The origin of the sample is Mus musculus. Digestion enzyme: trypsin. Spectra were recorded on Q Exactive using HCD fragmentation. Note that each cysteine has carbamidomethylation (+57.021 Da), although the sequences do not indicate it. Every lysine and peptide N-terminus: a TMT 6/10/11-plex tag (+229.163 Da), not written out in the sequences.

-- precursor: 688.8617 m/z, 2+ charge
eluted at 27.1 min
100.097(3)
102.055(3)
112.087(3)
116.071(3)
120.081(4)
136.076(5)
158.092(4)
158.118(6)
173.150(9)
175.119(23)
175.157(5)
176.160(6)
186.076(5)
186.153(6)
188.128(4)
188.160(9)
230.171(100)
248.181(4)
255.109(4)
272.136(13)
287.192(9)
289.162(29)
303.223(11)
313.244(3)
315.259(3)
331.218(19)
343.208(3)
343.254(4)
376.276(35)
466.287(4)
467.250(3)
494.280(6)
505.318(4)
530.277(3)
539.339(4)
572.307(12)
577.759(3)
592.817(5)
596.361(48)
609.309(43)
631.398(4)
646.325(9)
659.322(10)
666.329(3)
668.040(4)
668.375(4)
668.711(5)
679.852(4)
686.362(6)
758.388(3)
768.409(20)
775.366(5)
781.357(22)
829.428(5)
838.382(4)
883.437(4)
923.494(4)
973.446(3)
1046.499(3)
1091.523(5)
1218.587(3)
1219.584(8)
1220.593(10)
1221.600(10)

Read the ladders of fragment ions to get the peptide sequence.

In neutral form, the 2+ precursor at m/z 688.8617 has a mass of 1375.709 Da.

y series, reading in from the C-terminus, initial value water plus a proton (19.018):
y1 376.276: +357.258 = K(+229.16)
y2 539.339: +163.063 = Y
y3 596.361: +57.022 = G
y5 768.409: +172.048 = a gap, perhaps D + G
y6 883.437: +115.028 = D
y7 1046.499: +163.062 = Y
Taking the last y ion from MH+ leaves 330.22 = T with the terminal +229.16

b ions: N-terminus first, starting mass one proton (1.007):
b1 331.218: +330.211 = T with the terminal +229.16
b2 494.280: +163.062 = Y
b3 609.309: +115.029 = D
b4 666.329: +57.020 = G
b5 781.357: +115.028 = D
b6 838.382: +57.025 = G
The gap from the last b ion to the whole peptide (MH+, less water) is 520.32, which corresponds to a gap, perhaps K(+229.16) + Y

Answer: the peptide is TYDGDGYK, with calculated mass 1375.703 Da.

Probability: 99%
Matched peaks:
- 230.171: intact tag
- 596.361: y3
- 609.309: b3
- 376.276: y1
- 781.357: b5
- 768.409: y5
- 331.218: b1
- 303.223: a1
- 494.280: b2
- 136.076: immonium Y
- 539.339: y2
- 883.437: y6
- 679.852: p-H2O 2+
- 838.382: b6
- 466.287: a2
- 1046.499: y7
- 666.329: b4